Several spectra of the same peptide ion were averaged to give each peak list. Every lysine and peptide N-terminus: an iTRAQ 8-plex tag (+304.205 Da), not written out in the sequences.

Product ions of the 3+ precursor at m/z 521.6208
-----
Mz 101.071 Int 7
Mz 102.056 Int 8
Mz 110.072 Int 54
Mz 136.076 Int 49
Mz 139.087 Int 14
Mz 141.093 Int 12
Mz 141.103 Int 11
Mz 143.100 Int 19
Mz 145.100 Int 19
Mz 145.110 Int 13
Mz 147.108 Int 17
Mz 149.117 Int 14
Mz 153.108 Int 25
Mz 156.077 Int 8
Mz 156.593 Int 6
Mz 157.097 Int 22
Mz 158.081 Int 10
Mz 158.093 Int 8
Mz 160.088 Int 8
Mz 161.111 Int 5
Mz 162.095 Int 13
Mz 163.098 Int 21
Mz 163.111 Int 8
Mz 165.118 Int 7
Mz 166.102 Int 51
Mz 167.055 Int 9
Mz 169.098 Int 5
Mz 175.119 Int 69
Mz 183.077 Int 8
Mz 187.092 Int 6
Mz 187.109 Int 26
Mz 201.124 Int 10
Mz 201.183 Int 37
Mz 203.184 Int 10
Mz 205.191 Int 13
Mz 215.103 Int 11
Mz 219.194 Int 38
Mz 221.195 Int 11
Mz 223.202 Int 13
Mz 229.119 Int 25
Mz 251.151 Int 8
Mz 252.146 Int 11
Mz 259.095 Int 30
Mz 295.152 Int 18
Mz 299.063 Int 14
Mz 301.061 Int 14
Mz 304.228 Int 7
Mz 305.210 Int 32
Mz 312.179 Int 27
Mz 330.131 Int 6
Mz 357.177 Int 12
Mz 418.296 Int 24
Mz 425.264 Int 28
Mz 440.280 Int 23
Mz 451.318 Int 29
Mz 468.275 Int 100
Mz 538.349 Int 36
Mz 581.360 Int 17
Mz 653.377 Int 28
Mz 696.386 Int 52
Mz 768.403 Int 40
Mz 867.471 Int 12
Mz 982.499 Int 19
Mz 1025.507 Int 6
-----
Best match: YIDVDDLLHR
Est. probability: 99%
Modifications: only the fixed ones | Formula: C63[13C]7H111N18[15N]O21 | Theoretical neutral mass: 1561.8407 Da | Share of listed intensity explained: 54% | Bond coverage: 9 of 9 | Species: Escherichia coli
Peak assignments: 110.072 is immonium H | 136.076 is immonium Y | 156.593 is y2^2 | 158.093 is y1-NH3 | 175.119 is y1 | 187.109 is internal-DV-CO | 201.124 is internal-ID-CO | 215.103 is internal-DV | 229.119 is internal-ID | 251.151 is internal-LH | 295.152 is y2-NH3 | 305.210 is cleaved tag | 312.179 is y2 | 330.131 is internal-DVD | 425.264 is y3 | 440.280 is a1 | 468.275 is b1 | 538.349 is y4 | 581.360 is b2 | 653.377 is y5 | 696.386 is b3 | 768.403 is y6 | 867.471 is y7 | 982.499 is y8 | 1025.507 is b6

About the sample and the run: This sample is of Escherichia coli origin. Precursors were fragmented using HCD.